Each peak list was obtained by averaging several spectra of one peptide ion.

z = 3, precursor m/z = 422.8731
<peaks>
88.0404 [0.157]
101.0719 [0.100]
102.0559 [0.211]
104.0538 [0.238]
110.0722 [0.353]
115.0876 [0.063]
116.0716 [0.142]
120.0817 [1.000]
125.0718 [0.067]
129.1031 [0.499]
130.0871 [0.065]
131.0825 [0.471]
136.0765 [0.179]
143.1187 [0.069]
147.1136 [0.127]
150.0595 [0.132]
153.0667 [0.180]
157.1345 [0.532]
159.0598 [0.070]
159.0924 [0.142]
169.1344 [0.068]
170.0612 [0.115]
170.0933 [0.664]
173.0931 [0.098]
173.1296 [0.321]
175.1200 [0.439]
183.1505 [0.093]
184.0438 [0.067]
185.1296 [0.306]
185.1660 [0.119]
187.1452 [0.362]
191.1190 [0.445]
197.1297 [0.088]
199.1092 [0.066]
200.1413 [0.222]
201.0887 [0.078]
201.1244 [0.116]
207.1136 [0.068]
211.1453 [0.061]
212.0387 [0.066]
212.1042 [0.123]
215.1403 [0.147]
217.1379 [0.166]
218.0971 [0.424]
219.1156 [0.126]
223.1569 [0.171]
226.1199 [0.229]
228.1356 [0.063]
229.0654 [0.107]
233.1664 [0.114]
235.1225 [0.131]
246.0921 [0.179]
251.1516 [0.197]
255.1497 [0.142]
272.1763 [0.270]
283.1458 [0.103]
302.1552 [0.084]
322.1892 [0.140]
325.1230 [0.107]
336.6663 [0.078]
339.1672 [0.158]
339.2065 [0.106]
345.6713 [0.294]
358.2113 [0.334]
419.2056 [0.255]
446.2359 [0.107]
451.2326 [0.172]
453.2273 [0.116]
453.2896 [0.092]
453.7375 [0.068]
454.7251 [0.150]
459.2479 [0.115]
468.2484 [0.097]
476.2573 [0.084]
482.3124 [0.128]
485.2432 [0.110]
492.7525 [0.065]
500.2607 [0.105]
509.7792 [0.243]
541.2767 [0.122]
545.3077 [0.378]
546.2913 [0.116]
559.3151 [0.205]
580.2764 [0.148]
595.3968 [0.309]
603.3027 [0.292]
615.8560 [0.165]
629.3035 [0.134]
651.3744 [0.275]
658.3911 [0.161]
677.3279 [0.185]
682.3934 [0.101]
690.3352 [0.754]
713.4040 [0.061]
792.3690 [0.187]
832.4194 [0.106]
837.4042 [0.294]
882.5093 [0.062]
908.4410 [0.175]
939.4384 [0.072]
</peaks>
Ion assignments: 120.0817 is imm. F; 690.3352 is y6; 175.1200 is y1; 218.0971 is a2; 110.0722 is imm. H; 837.4042 is y7; 345.6713 is y6(2+); 603.3027 is y5; 419.2056 is y7(2+); 104.0538 is imm. M; 246.0921 is b2; 908.4410 is y8; 454.7251 is y8(2+); 322.1892 is y2; 459.2479 is y3; 229.0654 is b2-NH3; 302.1552 is y5(2+); 336.6663 is y6-H2O(2+)
Call: NMIAFSGSHFR
How sure: very strong
PTMs: none
Molecular formula: C56H83N17O15S
Explained intensity: 28%
Cleavages seen: 8 of 10
Protein match: Phosphoglycerol transferase I (mdoB, P39401)
Location: 501-511
Residues the ladder does not order: N1-M2, G7-S8

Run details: Sample from Escherichia coli. Peptides were fragmented with HCD.